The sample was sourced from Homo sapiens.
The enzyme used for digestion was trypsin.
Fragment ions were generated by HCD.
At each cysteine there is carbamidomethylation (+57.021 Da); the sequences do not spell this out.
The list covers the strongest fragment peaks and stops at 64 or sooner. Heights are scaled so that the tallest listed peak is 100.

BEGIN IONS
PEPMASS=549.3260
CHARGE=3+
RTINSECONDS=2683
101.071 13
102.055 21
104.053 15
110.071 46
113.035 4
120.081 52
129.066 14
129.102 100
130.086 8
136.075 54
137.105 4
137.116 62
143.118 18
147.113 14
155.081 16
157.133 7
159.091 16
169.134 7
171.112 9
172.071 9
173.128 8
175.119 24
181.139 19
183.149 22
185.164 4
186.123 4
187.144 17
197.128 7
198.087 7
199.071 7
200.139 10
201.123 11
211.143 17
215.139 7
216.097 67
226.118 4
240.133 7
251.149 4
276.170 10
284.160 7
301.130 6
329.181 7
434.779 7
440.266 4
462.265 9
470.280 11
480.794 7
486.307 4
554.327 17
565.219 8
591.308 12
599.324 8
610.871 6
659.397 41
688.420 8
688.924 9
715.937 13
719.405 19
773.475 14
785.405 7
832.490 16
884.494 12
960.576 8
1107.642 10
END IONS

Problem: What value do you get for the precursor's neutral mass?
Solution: The expression (m/z − 1.00728) × 3 evaluates to 1644.956 Da.

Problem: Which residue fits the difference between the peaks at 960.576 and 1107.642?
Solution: The gap equals 147.066 and corresponds to phenylalanine (F), which has a residue mass of 147.068.

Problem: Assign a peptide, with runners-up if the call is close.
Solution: TNLPIFKLKESTVR
Estimated probability: 0.99

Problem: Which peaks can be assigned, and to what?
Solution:
216.097  b2
120.081  imm(F)
659.397  y11 2+
175.119  y1
102.055  imm(E)
719.405  y6
554.327  y9 2+
832.490  y7
715.937  y12 2+
591.308  y5
1107.642  y9
462.265  y4
960.576  y8
329.181  b3
480.794  y8 2+
198.087  b2-H2O
199.071  b2-NH3
610.871  y10 2+
486.307  internal PIFK

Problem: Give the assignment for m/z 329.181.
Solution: m/z 329.181 is due to b3, that is, the first 3 residues (TNL), charge 1+.